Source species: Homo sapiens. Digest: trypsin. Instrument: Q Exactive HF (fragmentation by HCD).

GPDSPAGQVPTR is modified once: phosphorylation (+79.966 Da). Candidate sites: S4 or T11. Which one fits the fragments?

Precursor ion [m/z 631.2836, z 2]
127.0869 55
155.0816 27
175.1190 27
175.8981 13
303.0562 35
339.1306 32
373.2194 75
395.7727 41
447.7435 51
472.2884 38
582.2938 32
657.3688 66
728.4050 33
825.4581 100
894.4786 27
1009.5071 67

Localized to S4: GPDS(+79.97)PAGQVPTR. What is seen for y3 at 373.2194, y6 at 657.3688 and y8 at 825.4581 fits S4 and does not fit T11.

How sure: high
Fragment annotation:
| m/z | ion |
|---|---|
| 175.1190 | y1 |
| 373.2194 | y3 |
| 472.2884 | y4 |
| 657.3688 | y6 |
| 728.4050 | y7 |
| 825.4581 | y8 |
| 155.0816 | b2 |
| 894.4786 | y9-H3PO4 |
| 447.7435 | y9-H3PO4^2+ |
| 1009.5071 | y10-H3PO4 |
| 339.1306 | b4-H3PO4 |
| 127.0869 | a2 |
| 582.2938 | prec-H3PO4^2+ |